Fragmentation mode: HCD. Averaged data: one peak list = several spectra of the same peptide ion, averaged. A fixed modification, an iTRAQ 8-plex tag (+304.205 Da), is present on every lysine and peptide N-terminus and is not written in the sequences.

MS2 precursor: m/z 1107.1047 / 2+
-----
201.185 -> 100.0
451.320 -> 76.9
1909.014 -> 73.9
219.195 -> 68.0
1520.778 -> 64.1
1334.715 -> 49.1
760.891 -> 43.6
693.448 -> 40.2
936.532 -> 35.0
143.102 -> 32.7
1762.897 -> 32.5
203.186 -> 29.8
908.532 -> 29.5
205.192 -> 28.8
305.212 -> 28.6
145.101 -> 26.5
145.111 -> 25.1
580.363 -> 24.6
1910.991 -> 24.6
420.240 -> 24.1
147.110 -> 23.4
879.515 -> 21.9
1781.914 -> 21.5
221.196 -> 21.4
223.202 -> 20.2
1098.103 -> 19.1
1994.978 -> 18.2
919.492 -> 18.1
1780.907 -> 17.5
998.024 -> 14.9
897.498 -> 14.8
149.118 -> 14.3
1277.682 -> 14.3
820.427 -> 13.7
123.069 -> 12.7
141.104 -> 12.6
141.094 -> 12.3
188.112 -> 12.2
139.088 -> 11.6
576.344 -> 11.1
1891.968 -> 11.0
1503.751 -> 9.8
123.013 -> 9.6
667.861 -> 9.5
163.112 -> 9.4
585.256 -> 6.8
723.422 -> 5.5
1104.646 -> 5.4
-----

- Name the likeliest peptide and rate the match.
  DRFNVPVSDADIEK
Confidence: secure, 99%
Next best: n/a

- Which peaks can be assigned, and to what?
  305.212 [intact tag], 420.240 [b1], 451.320 [y1], 576.344 [b2], 580.363 [y2], 585.256 [PVSDAD internal], 667.861 [b9++], 693.448 [y3], 723.422 [b3], 760.891 [b11++], 820.427 [b4-NH3], 879.515 [y5], 897.498 [y13++], 908.532 [a5], 919.492 [b5-NH3], 936.532 [b5], 1098.103 [precursor-H2O++], 1277.682 [y9], 1334.715 [b9], 1503.751 [b11-NH3], 1520.778 [b11], 1762.897 [b13]